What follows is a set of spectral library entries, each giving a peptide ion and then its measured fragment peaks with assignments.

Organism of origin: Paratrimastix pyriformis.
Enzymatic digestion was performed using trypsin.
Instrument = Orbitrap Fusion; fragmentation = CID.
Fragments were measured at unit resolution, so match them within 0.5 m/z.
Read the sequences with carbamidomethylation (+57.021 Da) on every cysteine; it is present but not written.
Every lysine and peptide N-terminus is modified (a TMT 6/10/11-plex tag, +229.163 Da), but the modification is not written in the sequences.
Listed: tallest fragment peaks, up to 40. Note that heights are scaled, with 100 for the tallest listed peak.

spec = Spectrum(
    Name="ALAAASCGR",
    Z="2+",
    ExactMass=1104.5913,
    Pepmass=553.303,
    peaks=[(175.1, 11, "y(1)"), (230.2, 61), (273.2, 24, "a(1)"), (288.1, 13), (301.2, 65, "b(1)"), (358.1, 11), (375.2, 24, "y(3)-NH3"), (386.2, 14, "a(2)"), (414.3, 62, "b(2)"), (438.4, 13), (457.3, 13, "a(3)"), (462.1, 11, "y(4)-NH3"), (479.0, 14, "y(4)"), (485.2, 100, "b(3)"), (498.6, 16), (501.1, 11), (507.8, 31), (526.4, 23), (531.9, 43), (532.9, 28), (535.3, 22), (538.3, 17, "b(4)-H2O"), (544.2, 60, "parent-H2O++"), (605.2, 17), (621.2, 51, "y(6)"), (627.2, 79, "b(5)"), (628.2, 12, "b(5) 13C"), (692.2, 67, "y(7)"), (714.4, 38, "b(6)"), (805.3, 99, "y(8)"), (817.3, 14), (818.3, 19), (856.3, 12, "b(7)-H2O"), (876.3, 33), (931.3, 25, "b(8)"), (947.4, 62), (948.4, 39), (949.3, 16), (950.3, 38), (951.5, 60)]
)
ID confidence: 99%

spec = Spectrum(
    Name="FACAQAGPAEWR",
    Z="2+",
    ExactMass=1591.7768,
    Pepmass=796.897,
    peaks=[(230.1, 23), (361.1, 64, "y(2)"), (362.4, 31), (377.2, 29, "b(1)"), (448.6, 31), (557.4, 26), (602.1, 27), (608.1, 26), (672.3, 55), (682.5, 24), (716.2, 24), (765.4, 80), (766.2, 33), (775.3, 23), (779.6, 24), (786.2, 23), (787.4, 41), (788.5, 100), (807.5, 65, "b(5)"), (808.6, 22, "b(5) 13C"), (878.3, 23), (879.4, 35), (922.5, 48), (935.5, 24, "b(7)"), (936.3, 27), (986.5, 31), (1135.7, 24), (1146.6, 52), (1216.6, 49, "y(11)"), (1217.7, 53), (1232.6, 55, "b(10)"), (1233.7, 97), (1346.8, 23), (1364.7, 56), (1419.7, 31), (1435.8, 40), (1436.7, 37), (1438.0, 33), (1438.8, 74), (1439.8, 57)]
)
ID confidence: 99%

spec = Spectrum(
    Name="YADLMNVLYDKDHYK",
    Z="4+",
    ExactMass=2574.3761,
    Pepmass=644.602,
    peaks=[(339.0, 10), (376.3, 17, "y(1)"), (383.8, 19), (412.4, 8, "b(5)++"), (447.4, 10), (469.3, 10), (470.2, 9), (476.2, 9), (514.1, 13, "y(8)+++"), (518.9, 9, "b(7)++"), (539.3, 24, "y(2)"), (547.2, 8, "y(9)+++"), (574.7, 15), (575.4, 13, "b(8)++"), (579.3, 21, "b(3)"), (585.0, 16, "y(10)+++"), (622.8, 7), (632.6, 31, "y(6)++"), (636.1, 19), (666.2, 8), (670.6, 12), (676.4, 10, "y(3)"), (680.0, 15, "b(13)+++"), (692.4, 38, "b(4)"), (693.5, 12, "b(4) 13C"), (705.2, 14), (714.2, 100, "y(7)++ or b(10)++"), (761.7, 10), (770.8, 89, "y(8)++"), (775.9, 8), (807.0, 9), (808.0, 21), (820.0, 14, "y(9)++"), (820.8, 8), (823.5, 17, "b(5)"), (877.2, 19, "y(10)++"), (937.5, 26, "b(6)"), (938.5, 16, "b(6) 13C"), (950.5, 14, "b(12)++"), (1036.5, 9, "b(7)")]
)
ID confidence: 99%